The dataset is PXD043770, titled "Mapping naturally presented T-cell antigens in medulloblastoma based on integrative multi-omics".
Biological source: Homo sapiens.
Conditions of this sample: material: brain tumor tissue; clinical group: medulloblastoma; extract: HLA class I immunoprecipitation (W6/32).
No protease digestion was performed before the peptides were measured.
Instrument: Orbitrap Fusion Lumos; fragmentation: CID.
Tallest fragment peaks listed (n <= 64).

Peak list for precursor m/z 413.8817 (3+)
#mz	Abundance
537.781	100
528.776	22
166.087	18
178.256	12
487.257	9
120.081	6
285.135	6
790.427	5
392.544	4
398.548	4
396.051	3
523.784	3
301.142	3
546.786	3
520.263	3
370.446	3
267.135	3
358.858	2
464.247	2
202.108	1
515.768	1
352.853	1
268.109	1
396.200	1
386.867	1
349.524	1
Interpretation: FHKFHYLTF (firm, 99%)
Modifications: none | Chemical formula: C64H82N14O12 | Monoisotopic mass: 1238.6237 Da | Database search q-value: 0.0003 | Protein: HLA class II histocompatibility antigen, DP alpha 1 chain (HLA-DPA1, P20036) | Order not fixed by the main ion series: K3-L7
Matched peaks: 120.081 immonium F | 166.087 y1 | 267.135 y2 | 285.135 b2 | 396.200 b3-NH3 | 487.257 b7^2 | 528.776 b8-H2O^2 | 537.781 b8^2 | 546.786 y8^2